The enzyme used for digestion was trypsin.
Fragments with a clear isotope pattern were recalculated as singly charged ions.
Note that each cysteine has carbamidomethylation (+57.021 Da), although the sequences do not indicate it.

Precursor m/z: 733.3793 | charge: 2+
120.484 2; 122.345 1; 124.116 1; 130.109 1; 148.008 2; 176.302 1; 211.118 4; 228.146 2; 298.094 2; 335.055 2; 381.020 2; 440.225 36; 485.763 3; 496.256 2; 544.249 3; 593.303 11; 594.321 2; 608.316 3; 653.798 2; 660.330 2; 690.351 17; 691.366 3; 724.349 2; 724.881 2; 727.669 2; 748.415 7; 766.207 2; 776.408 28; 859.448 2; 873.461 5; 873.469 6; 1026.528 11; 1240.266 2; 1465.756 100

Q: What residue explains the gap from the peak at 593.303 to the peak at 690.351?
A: That is a gap of 97.048, so it matches proline (P) (residue mass 97.053).

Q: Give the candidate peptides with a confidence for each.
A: ARPDPAPAPPPHDK (prob. 99%)

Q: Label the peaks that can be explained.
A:
  496.256 y4
  593.303 y5
  690.351 y6
  1026.528 y10
  228.146 b2
  440.225 b4
  608.316 b6
  776.408 b8
  873.461 b9
  485.763 b10^2+
  660.330 b13^2+
  211.118 b2-NH3
  748.415 a8
  1465.756 precursor
  544.249 PPPHD internal

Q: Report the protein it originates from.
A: Ets DNA-binding protein pokkuri (LOC113508426, A0A7E5X3N8, Trichoplusia ni), residues 425 to 438.